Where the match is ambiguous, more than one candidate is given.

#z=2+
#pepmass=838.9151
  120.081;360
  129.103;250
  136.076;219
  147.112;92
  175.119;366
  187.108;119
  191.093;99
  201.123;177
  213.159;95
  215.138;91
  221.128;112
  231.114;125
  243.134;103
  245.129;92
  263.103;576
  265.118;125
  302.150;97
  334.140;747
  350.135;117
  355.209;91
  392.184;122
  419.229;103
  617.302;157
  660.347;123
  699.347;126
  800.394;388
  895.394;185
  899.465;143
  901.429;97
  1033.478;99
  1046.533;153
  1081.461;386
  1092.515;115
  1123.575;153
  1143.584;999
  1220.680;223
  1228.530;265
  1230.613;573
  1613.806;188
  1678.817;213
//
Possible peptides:
  FDAISPFVTTNEHAK: 99%
Formula: C76H113N19O24
Theoretical neutral mass: 1675.8206 Da
Precursor error: -2.9 ppm
Bond coverage: 10 of 14
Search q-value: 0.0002
Protein match: [acyl-carrier-protein] S-malonyltransferase (fenF, A0ABY3Z1B0)
Organism: Streptomyces rimosus
Residues whose order the peaks leave open: F1-D2, T10-E12, H13-A14
Labelled peaks: y10 1143.584 | b3 334.140 | b2 263.103 | y11 1230.613 | y7 800.394 | immonium F 120.081 | y1-H2O 129.103 | y2-NH3 201.123 | y9 1046.533 | y8 899.465 | y6 699.347 | y7-NH3^2 392.184 | internal PF 245.129 | y1 147.112 | y3 355.209

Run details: The sample analysed here came from Streptomyces rimosus subsp. rimosus. Sample details: material: cells. Proteins were subjected to digestion with trypsin. Instrument for these spectra: Q Exactive HF. Processing: isotope clusters collapsed and converted to charge 1; other peaks left as measured.